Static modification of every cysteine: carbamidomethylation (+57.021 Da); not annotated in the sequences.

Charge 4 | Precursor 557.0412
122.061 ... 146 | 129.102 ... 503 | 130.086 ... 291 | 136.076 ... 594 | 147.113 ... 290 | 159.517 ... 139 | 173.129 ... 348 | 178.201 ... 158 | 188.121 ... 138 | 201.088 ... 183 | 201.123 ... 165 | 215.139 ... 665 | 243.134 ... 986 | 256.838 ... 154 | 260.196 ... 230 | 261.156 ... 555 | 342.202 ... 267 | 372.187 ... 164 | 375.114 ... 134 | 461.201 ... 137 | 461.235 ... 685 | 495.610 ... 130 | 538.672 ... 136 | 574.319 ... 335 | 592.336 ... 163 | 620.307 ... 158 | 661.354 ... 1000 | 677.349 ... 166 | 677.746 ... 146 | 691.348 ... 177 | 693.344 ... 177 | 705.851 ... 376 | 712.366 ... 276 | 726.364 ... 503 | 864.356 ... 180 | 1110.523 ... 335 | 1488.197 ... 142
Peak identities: 147.113: y1 | 261.156: y2 | 461.235: y4 | 574.319: y5 | 661.354: y6 | 243.134: b2 | 342.202: b3 | 726.364: b12++ | 129.102: y1-H2O | 130.086: y1-NH3 | 372.187: y3-H2O | 215.139: a2 | 173.129: internal IS-CO | 201.088: internal AE | 201.123: internal IS | 136.076: imm. Y
Peptide call: IEVFGKREEEYAISLAENK
P(correct): 90%
Molecular formula: C99H157N25O33 | Precursor mass error: -0.8 ppm | Backbone bonds with an ion: 8 of 18 | Order not fixed by the main ion series: I1-E2, F4-A12, A16-E17

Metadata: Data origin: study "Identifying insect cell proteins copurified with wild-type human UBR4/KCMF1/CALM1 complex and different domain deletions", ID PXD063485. The material is from Trichoplusia ni. For digestion, trypsin was used. Instrument and fragmentation method: Orbitrap Exploris 480, HCD.